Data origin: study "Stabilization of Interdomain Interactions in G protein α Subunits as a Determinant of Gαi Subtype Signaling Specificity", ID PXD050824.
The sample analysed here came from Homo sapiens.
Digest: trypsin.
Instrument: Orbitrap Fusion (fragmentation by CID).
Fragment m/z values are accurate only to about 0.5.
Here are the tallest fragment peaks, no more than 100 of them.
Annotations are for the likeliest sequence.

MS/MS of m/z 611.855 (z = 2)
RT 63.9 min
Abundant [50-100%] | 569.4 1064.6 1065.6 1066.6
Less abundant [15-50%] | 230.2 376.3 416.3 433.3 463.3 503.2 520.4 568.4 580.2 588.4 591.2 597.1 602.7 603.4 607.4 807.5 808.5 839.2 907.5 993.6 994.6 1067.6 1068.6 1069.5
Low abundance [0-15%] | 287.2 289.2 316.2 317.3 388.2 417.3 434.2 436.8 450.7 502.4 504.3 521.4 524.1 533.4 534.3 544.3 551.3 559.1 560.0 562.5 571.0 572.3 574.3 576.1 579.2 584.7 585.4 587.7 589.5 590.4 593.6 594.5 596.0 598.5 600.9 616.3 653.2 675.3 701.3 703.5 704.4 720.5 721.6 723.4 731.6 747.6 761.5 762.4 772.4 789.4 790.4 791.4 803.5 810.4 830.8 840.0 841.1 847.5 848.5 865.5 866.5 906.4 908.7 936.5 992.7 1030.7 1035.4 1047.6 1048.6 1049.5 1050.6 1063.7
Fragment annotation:
mz,ion
376.3,y1+
433.3,y2+
520.4,y3+
607.4,y4+
720.5,y5+
807.5,y6+
936.5,y7+
287.2,b1+
416.3,b2+
503.2,b3+
616.3,b4+
790.4,b6+
847.5,b7+
502.4,y3-H2O+
789.4,y6-H2O+
772.4,b6-H2O+
588.4,a4+
703.5,b5+ or y5-NH3+
602.7,p-H2O++
417.3,b2+ isotope
434.2,y2+ isotope
504.3,b3+ isotope
521.4,y3+ isotope
721.6,y5+ isotope
791.4,b6+ isotope
808.5,y6+ isotope
848.5,b7+ isotope
Rank 1: [TMT6plex]-GESLSSGK[TMT6plex]
Confidence: 0.99
Share of listed intensity explained: 26%; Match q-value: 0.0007; Protein: Arrestin domain-containing protein 3 (ARRDC3, Q96B67); Taxon: Homo sapiens; Precursor neutral mass: 1221.695 Da